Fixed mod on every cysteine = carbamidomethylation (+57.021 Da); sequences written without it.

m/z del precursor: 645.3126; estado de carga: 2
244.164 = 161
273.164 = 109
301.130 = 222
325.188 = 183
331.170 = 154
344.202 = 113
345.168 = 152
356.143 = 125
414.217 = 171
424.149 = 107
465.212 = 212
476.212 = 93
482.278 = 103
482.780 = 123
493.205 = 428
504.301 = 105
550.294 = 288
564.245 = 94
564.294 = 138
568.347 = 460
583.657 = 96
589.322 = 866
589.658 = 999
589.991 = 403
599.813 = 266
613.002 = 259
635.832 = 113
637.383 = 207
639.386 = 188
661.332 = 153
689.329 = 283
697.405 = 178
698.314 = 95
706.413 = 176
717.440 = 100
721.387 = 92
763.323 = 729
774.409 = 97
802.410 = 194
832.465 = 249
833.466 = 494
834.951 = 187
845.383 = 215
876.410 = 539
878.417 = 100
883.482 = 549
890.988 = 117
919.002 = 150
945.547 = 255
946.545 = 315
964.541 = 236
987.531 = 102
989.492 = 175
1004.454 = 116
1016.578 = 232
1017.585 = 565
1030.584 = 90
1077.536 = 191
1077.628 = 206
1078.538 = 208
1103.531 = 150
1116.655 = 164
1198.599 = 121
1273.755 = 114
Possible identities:
#1 WNIISEAADDR [0.90]
Theoretical neutral mass: 1288.6048 Da
Explained intensity: 14%
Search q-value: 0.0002
Precursor neutral mass: 1288.611 Da
Order not shown by the fragments: S5-A7, A8-R11
Labelled peaks:
244.164 = 161 (none)
273.164 = 109 (none)
301.130 = 222 (b2)
325.188 = 183 (none)
331.170 = 154 (none)
344.202 = 113 (none)
345.168 = 152 (none)
356.143 = 125 (none)
414.217 = 171 (b3)
424.149 = 107 (none)
465.212 = 212 (none)
476.212 = 93 (y4)
482.278 = 103 (none)
482.780 = 123 (none)
493.205 = 428 (none)
504.301 = 105 (none)
550.294 = 288 (none)
564.245 = 94 (none)
564.294 = 138 (none)
568.347 = 460 (none)
583.657 = 96 (none)
589.322 = 866 (none)
589.658 = 999 (none)
589.991 = 403 (none)
599.813 = 266 (none)
613.002 = 259 (none)
635.832 = 113 (none)
637.383 = 207 (none)
639.386 = 188 (none)
661.332 = 153 (none)
689.329 = 283 (none)
697.405 = 178 (none)
698.314 = 95 (none)
706.413 = 176 (none)
717.440 = 100 (none)
721.387 = 92 (none)
763.323 = 729 (y7)
774.409 = 97 (none)
802.410 = 194 (none)
832.465 = 249 (none)
833.466 = 494 (none)
834.951 = 187 (none)
845.383 = 215 (none)
876.410 = 539 (y8)
878.417 = 100 (none)
883.482 = 549 (none)
890.988 = 117 (none)
919.002 = 150 (none)
945.547 = 255 (none)
946.545 = 315 (none)
964.541 = 236 (none)
987.531 = 102 (none)
989.492 = 175 (y9)
1004.454 = 116 (none)
1016.578 = 232 (none)
1017.585 = 565 (none)
1030.584 = 90 (none)
1077.536 = 191 (none)
1077.628 = 206 (none)
1078.538 = 208 (none)
1103.531 = 150 (y10)
1116.655 = 164 (none)
1198.599 = 121 (none)
1273.755 = 114 (none)

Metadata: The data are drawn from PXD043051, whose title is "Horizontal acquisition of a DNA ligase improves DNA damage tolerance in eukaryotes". Species of origin: Adineta vaga. Conditions of this sample: material: whole animal soluble protein extract. Peptides were generated by digestion with trypsin. Instrument used: timsTOF Pro.